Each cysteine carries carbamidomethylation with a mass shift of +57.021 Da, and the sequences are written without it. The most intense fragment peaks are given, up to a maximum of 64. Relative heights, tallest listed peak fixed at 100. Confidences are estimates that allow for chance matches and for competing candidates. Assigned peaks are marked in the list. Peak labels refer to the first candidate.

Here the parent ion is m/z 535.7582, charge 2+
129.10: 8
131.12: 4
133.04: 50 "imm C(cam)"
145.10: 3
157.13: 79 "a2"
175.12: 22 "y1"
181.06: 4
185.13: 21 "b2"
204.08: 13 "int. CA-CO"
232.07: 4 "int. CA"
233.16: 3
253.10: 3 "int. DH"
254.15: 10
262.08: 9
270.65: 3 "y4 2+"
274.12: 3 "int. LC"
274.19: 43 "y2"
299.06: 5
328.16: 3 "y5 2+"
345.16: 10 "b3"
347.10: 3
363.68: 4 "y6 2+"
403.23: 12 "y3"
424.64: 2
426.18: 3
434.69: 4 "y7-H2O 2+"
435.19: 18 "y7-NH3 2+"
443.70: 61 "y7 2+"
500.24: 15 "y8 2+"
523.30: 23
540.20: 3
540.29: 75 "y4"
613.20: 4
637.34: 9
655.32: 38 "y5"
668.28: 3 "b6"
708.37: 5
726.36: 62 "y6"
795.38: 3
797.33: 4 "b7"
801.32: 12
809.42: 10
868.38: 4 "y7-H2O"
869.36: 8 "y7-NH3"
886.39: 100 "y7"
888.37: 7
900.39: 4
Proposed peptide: ALCADHEVR - secure
Precursor mass error: +4.1 ppm
Share of listed intensity explained: 84%
Bonds covered: 8 of 8
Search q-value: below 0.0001
Stretches of unproven order: none

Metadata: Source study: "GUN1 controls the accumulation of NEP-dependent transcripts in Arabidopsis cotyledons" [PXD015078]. Organism: Arabidopsis thaliana. Recorded for this sample: strain: Col-0; genotype: wild type; material: seedlings (cotyledons); treatment: none (no lincomycin); time: 6 days after sowing; extract: soluble protein fraction. Cleaved with trypsin. What were the spectra measured on? Q Exactive.